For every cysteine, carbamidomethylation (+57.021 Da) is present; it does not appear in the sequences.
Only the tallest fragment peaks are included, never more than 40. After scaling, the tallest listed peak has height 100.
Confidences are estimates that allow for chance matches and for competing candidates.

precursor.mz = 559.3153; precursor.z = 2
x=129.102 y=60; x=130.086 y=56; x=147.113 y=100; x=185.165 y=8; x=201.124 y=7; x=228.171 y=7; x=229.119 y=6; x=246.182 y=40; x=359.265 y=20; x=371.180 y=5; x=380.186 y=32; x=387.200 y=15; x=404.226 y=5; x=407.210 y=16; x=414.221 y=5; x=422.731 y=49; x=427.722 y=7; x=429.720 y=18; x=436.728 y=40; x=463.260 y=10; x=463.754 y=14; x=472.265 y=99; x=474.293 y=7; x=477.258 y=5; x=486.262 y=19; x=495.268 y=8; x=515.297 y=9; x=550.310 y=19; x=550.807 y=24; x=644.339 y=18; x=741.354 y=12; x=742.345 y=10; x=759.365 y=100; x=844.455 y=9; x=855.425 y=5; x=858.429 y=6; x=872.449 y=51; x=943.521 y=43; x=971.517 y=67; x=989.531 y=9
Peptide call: RTEKEDLVK
Assignment confidence: almost certain
Alternatives: none in contention
PTMs: none
Calculated mass: 1116.6139 Da
Intensity explained: 76%
Neutral mass: 1116.616 Da
Fragment annotation:
| m/z | ion |
|---|---|
| 147.113 | y1 |
| 246.182 | y2 |
| 359.265 | y3 |
| 474.293 | y4 |
| 387.200 | b3 |
| 515.297 | b4 |
| 644.339 | b5 |
| 759.365 | b6 |
| 380.186 | b6(2+) |
| 872.449 | b7 |
| 436.728 | b7(2+) |
| 971.517 | b8 |
| 486.262 | b8(2+) |
| 129.102 | y1-H2O |
| 130.086 | y1-NH3 |
| 228.171 | y2-H2O |
| 741.354 | b6-H2O |
| 742.345 | b6-NH3 |
| 371.180 | b6-H2O(2+) |
| 855.425 | b7-NH3 |
| 427.722 | b7-H2O(2+) |
| 477.258 | b8-H2O(2+) |
| 844.455 | a7 |
| 943.521 | a8 |
| 550.310 | precursor-H2O(2+) |
| 550.807 | precursor-NH3(2+) |
| 201.124 | internal-DL-CO |
| 229.119 | internal-DL |

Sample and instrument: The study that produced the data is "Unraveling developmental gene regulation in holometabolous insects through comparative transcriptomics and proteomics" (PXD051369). The sample was obtained from Bombyx mori. Conditions of this sample: material: whole animal; time: pupa, day 3 post-pupation; stage: pupa. Peptides were produced with trypsin as the protease. The instrument in this experiment was Orbitrap Exploris 480; ions were fragmented by HCD.